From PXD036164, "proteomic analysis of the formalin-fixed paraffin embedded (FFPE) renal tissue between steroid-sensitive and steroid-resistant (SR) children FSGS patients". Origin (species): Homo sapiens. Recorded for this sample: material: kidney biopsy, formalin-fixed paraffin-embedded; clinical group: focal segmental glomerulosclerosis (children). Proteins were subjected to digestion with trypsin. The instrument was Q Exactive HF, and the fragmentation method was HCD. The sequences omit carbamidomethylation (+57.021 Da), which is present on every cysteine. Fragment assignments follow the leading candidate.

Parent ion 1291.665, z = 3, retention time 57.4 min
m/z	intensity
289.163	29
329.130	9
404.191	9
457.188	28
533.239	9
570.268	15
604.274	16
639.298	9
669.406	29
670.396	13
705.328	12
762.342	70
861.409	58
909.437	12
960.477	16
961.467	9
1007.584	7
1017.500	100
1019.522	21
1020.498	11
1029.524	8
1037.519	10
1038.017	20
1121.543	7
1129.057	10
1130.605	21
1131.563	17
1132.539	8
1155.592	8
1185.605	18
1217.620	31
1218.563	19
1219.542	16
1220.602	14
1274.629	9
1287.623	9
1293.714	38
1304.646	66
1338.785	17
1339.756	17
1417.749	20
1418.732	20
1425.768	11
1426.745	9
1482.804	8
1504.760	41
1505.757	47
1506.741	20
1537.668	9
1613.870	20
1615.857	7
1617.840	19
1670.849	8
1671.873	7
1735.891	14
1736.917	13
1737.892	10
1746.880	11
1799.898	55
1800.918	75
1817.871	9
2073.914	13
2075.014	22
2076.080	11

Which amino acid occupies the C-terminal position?
Arginine [R].

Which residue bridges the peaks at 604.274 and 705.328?
gap=101.054; residue=threonine (T); residue mass=101.048

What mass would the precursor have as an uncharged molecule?
With 1.00728 as the proton mass, (m/z − 1.00728) × 3 = 3871.973 Da.

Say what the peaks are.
[(289.163, "y_2"), (329.130, "PCA internal"), (404.191, "y_3"), (457.188, "PCAQ internal"), (533.239, "y_4"), (604.274, "y_5"), (669.406, "b_6"), (705.328, "y_6"), (762.342, "y_7"), (861.409, "y_8"), (960.477, "y_9"), (1007.584, "b_10"), (1017.500, "y_10"), (1020.498, "b_20-NH3(2+)"), (1037.519, "y_20(2+)"), (1038.017, "y_20(2+) 13C"), (1217.620, "y_12"), (1287.623, "y_13-NH3"), (1304.646, "y_13"), (1417.749, "y_14"), (1425.768, "b_14"), (1482.804, "b_15"), (1504.760, "y_15"), (1505.757, "y_15 13C"), (1617.840, "y_16"), (1670.849, "b_34(2+)"), (1799.898, "b_18")]

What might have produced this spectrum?
VNVTVRPGLAM[Oxidation]ALSGSTEPCAQLSISSIGVVGTAEDNR 0.99

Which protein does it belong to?
D-dopachrome decarboxylase (DDT, P30046), residues 38 to 75 (other genes whose proteins hold it: 1).

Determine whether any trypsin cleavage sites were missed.
Missed cleavages: none.